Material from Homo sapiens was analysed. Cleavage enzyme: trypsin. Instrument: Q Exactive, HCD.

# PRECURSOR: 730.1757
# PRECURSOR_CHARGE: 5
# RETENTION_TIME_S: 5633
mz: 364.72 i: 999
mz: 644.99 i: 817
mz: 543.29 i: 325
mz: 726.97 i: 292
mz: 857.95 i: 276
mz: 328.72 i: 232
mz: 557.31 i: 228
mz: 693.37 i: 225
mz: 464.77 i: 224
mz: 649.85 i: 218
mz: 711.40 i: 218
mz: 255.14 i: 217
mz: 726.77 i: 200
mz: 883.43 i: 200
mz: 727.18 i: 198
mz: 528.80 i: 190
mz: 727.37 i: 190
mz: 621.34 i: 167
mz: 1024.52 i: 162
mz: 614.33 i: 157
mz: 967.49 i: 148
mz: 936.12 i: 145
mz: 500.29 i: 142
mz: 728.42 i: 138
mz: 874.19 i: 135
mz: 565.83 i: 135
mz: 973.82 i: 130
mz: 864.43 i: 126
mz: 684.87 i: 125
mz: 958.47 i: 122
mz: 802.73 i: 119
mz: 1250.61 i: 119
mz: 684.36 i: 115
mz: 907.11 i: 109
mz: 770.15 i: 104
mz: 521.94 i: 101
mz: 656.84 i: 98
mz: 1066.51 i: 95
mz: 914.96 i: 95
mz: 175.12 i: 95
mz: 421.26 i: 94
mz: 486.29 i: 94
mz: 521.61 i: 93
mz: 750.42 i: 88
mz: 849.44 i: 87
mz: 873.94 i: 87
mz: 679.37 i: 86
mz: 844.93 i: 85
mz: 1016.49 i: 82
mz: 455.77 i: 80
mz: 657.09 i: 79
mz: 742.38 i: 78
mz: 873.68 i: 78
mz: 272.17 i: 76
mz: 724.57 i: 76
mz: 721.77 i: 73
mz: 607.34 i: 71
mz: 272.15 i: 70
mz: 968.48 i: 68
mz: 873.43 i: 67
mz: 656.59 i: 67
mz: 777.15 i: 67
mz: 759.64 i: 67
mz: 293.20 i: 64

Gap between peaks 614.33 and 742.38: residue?
Observed difference: 128.05. Matching residue: glutamine (Q). Residue mass: 128.06.

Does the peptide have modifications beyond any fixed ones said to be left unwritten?
Yes, it bears a TMT 6/10/11-plex tag on the N-terminus.

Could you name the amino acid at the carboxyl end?
The residue is arginine (R).

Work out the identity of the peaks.
- 175.12: y1
- 255.14: y2-NH3
- 272.15: y5²⁺
- 272.17: y2
- 364.72: b4²⁺
- 421.26: b5²⁺
- 455.77: b6-H2O²⁺
- 464.77: b6²⁺
- 500.29: b7²⁺
- 521.61: y15³⁺
- 521.94: y15³⁺ M+1
- 528.80: b8²⁺
- 543.29: y5
- 557.31: b9²⁺
- 614.33: y6
- 621.34: b10²⁺
- 644.99: y19³⁺
- 649.85: b11²⁺
- 684.36: b12-H2O²⁺
- 684.87: b12-H2O²⁺ M+1
- 693.37: b12²⁺
- 711.40: b4-NH3
- 726.77: prec-NH3⁵⁺
- 726.97: prec-NH3⁵⁺ M+1
- 727.18: prec-NH3⁵⁺ M+2
- 727.37: prec-NH3⁵⁺ M+3
- 728.42: b4
- 742.38: y7
- 802.73: y24³⁺
- 849.44: b15-NH3²⁺
- 857.95: b15²⁺
- 864.43: y26³⁺
- 883.43: y27³⁺
- 907.11: y28³⁺
- 914.96: y18-NH3²⁺
- 936.12: y29³⁺
- 958.47: y19-NH3²⁺
- 967.49: y10
- 973.82: y30³⁺
- 1024.52: y11
- 1066.51: y21-NH3²⁺
- 1250.61: y13

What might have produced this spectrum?
[+229.1629]-RVQDLSAGGQGSLTDSGPERRPEGPGAQAPSSPR
Certainty: 0.99

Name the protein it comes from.
Alpha-taxilin (TXLNA, P40222), residues 484 to 517.

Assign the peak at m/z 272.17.
The peak at m/z 272.17 is assigned to y2, which represents the last 2 residues (PR), charge 1+.

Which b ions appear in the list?
b4, b5, b6, b7, b8, b9, b10, b11, b12 and b15.